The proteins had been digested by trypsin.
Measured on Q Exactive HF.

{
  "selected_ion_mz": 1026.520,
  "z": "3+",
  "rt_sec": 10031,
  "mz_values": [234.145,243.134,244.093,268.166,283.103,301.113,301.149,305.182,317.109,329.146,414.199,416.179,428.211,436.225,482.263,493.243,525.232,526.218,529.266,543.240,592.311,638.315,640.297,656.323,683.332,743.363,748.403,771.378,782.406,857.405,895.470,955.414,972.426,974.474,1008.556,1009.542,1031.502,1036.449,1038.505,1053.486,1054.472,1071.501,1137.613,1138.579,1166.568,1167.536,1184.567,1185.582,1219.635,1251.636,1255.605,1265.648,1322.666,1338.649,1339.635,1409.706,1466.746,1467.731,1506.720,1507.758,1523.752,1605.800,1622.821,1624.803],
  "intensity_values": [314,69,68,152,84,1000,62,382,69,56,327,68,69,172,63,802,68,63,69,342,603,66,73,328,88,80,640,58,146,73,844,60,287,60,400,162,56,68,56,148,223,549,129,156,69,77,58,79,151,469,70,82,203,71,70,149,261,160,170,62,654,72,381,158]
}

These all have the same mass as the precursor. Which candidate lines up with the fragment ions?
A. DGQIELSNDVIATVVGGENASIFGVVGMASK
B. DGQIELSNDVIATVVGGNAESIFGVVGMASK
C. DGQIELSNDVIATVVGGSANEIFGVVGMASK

It's C: DGQIELSNDVIATVVGGSANEIFGVVGMASK. b and y ions that find a matching peak: 22 for A, 22 for B and 24 for C.

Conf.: 99%
Annotated peaks:
234.15: y2
243.13: int(IE)
244.09: int(NE)
283.10: b3-18
301.11: b3
301.15: int(VGGS)
305.18: y3
317.11: int(SND)
329.15: int(NDV)
414.20: b4
416.18: int(SNDV)
428.21: int(GQIE)
436.23: y4
493.24: y5
525.23: b5-18
526.22: b5-17
543.24: b5
592.31: y6
638.32: b6-18
656.32: b6
743.36: b7
748.40: y8
857.41: b8
895.47: y9
972.43: b9
1008.56: y10
1053.49: b10-18
1054.47: b10-17
1071.50: b10
1166.57: b11-18
1184.57: b11
1251.64: y12
1255.61: b12
1322.67: y13
1338.65: b13-18
1339.64: b13-17
1409.71: y14
1466.75: y15
1506.72: y16-17
1523.75: y16
1605.80: y17-17
1622.82: y17